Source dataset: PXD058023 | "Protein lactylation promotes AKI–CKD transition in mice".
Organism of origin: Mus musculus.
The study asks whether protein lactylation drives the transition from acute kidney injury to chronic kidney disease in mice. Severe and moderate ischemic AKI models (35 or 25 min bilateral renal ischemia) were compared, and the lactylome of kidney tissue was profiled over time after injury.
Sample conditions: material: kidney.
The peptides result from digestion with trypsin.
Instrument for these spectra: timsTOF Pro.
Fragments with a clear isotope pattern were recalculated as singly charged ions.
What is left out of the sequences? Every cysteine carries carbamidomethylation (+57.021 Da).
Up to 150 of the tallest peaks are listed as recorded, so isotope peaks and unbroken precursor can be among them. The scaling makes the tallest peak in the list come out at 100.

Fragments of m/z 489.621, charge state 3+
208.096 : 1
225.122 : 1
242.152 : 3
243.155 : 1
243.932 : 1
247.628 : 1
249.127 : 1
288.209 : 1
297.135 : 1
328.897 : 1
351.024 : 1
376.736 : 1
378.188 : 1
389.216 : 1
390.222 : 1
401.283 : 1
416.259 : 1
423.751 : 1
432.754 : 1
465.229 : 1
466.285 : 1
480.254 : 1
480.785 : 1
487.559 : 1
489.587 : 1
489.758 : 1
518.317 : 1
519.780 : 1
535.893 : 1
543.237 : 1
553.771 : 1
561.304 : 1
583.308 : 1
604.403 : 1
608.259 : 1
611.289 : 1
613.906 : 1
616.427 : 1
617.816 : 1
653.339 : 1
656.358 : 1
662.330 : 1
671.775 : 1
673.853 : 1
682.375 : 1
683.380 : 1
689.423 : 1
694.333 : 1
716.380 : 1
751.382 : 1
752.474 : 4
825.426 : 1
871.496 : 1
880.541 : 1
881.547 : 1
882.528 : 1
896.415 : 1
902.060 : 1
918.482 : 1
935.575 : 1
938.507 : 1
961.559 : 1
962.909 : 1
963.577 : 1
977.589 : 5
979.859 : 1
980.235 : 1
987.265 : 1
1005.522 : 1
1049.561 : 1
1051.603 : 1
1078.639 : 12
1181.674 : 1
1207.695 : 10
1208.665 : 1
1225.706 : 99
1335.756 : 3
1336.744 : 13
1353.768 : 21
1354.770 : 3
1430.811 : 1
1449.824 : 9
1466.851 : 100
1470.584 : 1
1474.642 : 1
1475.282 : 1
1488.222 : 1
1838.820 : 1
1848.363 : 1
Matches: {"LQFTPQHK(hib)LLR": "highly likely"}
PTMs: hydroxyisobutyrylation on K8; Calculated mass: 1465.8405 Da; Share of listed intensity explained: 88%; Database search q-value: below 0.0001; Protein match: Fermitin family homolog 2 (Fermt2, Q8CIB5); Location: 90-100; Protein's organism: Mus musculus; Measured neutral mass: 1465.841 Da
Peak assignments: 401.283 (y3); 752.474 (y5); 880.541 (y6); 977.589 (y7); 1078.639 (y8); 1225.706 (y9); 1353.768 (y10); 242.152 (b2); 389.216 (b3); 480.785 (y7-17^2); 1207.695 (y9-18); 1335.756 (y10-18); 1336.744 (y10-17); 225.122 (b2-17); 1466.851 (prec); 480.254 (QHK(hib) internal); 1354.770 (y10+i)